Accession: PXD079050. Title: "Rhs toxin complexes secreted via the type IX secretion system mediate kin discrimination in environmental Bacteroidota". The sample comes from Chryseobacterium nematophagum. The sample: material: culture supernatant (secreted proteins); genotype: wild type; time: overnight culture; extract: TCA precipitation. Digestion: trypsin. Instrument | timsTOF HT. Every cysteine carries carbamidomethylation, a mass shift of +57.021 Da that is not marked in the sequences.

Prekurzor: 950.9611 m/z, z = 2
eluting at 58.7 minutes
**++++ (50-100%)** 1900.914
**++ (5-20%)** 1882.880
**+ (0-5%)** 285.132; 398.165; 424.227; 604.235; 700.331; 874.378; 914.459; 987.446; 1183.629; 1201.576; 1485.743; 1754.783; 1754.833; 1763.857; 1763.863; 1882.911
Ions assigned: 424.227 y3 +NYK, 700.331 y5 +FE, 914.459 y7 +TL, 1183.629 y10 +GVL, 1485.743 y13 +GMN, 1763.857 y15 +FM, 285.132 b2 +HF, 604.235 b5 +MGM, 874.378 b8 +NGV, 987.446 b9 +L, 1201.576 b11 +TL, 1754.783 b15, 398.165 b3-H2O, 1900.914 parent
Best candidate: HFMGMNGVLTLFENYK
Probability: 0.99
Other possibilities: none
Modifications: none | Molecular formula: C87H129N21O23S2 | Precursor error: +3.4 ppm | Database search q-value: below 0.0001